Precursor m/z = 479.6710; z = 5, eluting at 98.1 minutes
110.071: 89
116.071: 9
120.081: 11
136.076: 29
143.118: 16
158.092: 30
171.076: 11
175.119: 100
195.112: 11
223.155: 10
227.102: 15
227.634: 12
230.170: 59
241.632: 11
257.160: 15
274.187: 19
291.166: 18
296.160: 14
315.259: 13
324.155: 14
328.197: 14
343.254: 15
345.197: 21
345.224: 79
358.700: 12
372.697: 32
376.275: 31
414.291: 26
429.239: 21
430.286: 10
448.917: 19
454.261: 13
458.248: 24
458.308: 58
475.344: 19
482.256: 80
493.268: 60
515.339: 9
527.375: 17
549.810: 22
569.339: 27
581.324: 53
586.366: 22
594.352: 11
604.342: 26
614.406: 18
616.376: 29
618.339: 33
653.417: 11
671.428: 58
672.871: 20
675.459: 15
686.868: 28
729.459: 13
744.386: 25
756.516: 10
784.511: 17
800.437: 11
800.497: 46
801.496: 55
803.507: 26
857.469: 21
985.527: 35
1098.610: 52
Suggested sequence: (tmt)-DHVYLQLHHLPPEQLAVR
Confidence: very high, 99%
Mass error: +0.6 ppm | Backbone bonds with an ion: 14 of 17 | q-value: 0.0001 | Stretches of unproven order: L10-E13
What each peak is:
- 110.071: Imm-H
- 136.076: Imm-Y
- 158.092: y1-NH3
- 175.119: y1
- 195.112: int(PP)
- 227.102: int(PE)
- 230.170: whole tag
- 241.632: b2^2+
- 257.160: y2-NH3
- 274.187: y2
- 291.166: b3^2+
- 324.155: int(PPE)
- 328.197: y3-NH3
- 345.197: b1
- 345.224: y3
- 372.697: b4^2+
- 429.239: b5^2+
- 454.261: a2
- 458.248: b9^3+
- 458.308: y4
- 482.256: b2
- 493.268: b6^2+
- 549.810: b7^2+
- 569.339: y5-NH3
- 581.324: b3
- 586.366: y5
- 618.339: b8^2+
- 686.868: b9^2+
- 744.386: b4
- 857.469: b5
- 985.527: b6
- 1098.610: b7

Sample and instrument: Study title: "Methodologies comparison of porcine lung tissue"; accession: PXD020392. Source organism: Sus scrofa domesticus. Enzyme used for proteolysis: trypsin. Fragmentation was carried out by HCD, with Orbitrap Fusion Lumos as the instrument.